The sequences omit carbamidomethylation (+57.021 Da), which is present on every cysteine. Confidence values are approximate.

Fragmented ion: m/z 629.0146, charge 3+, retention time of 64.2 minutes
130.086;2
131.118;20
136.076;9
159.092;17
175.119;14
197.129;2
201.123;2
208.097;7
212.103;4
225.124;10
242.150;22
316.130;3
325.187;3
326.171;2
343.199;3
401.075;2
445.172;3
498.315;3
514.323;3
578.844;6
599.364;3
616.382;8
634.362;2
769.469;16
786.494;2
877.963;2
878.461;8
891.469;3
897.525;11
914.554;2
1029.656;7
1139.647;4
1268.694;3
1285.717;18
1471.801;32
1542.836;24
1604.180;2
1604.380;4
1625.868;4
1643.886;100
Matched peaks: {"175.119": "y1 +R", "786.494": "y7", "914.554": "y8 +Q", "514.323": "y9++ +L", "578.844": "y10++ +E", "1285.717": "y11 +E", "1471.801": "y12 +W", "1542.836": "y13 +A", "1643.886": "y14 +T", "242.150": "b2 +LQ", "343.199": "b3 +T", "498.315": "y4-NH3", "599.364": "y5-NH3", "769.469": "y7-NH3", "897.525": "y8-NH3", "1139.647": "y10-NH3", "1268.694": "y11-NH3", "634.362": "y11-H2O++", "1625.868": "y14-H2O", "877.963": "y15-NH3++", "225.124": "b2-NH3", "325.187": "b3-H2O", "326.171": "b3-NH3", "316.130": "internal WE", "445.172": "internal WEE", "159.092": "imm W"}
Best candidate: LQTAWEELQGLTALRR [almost certain, 99%]
Modifications: none | Precursor error: +0.1 ppm | From protein: Spectrin alpha chain (A0A5K4F8H0) | Residues: 1795-1810 | Taxon: Schistosoma mansoni | Stretches of unproven order: L1-Q2, G10-R15

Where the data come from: The sample material stems from Schistosoma mansoni. Recorded for this sample: material: esophageal fragment; time: adult, 45 days after mouse infection. The peptides result from digestion with trypsin.